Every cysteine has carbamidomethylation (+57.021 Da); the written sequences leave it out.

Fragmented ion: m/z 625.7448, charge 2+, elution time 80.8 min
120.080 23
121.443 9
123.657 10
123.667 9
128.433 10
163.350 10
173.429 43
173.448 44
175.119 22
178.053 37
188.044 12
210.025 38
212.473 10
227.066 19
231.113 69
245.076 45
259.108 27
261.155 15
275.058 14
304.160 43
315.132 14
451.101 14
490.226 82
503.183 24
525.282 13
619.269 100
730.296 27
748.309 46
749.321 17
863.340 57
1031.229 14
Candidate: [-17.0265]-QFEDEEGEER
Confidence: 99%
Other candidates: none close
Mods: cyclisation to pyroglutamate on the N-terminus
Chemical formula: C51H71N13O24
Mass error: +1.2 ppm
From protein: Apoptotic chromatin condensation inducer in the nucleus (Acin1, Q9JIX8)
Position in protein: 305-314
Protein's organism: Mus musculus
Residues whose order the peaks leave open: Q1-F2, G7-E8
Identified fragments:
120.080 23 imm F
121.443 9 unknown
123.657 10 unknown
123.667 9 unknown
128.433 10 unknown
163.350 10 unknown
173.429 43 unknown
173.448 44 unknown
175.119 22 y1+
178.053 37 unknown
188.044 12 unknown
210.025 38 unknown
212.473 10 unknown
227.066 19 internal ED-H2O
231.113 69 a2+
245.076 45 internal ED
259.108 27 b2+
261.155 15 unknown
275.058 14 unknown
304.160 43 y2+
315.132 14 unknown
451.101 14 unknown
490.226 82 y4+
503.183 24 b4+
525.282 13 unknown
619.269 100 y5+
730.296 27 y6-H2O+
748.309 46 y6+
749.321 17 unknown
863.340 57 y7+
1031.229 14 unknown

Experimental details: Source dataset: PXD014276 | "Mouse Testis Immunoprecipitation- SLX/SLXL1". This one is from Mus musculus. The sample: material: testis lysate; treatment: SLX/SLXL1 antibody immunoprecipitation. Protein cleavage by trypsin. The peptide ions were fragmented by HCD.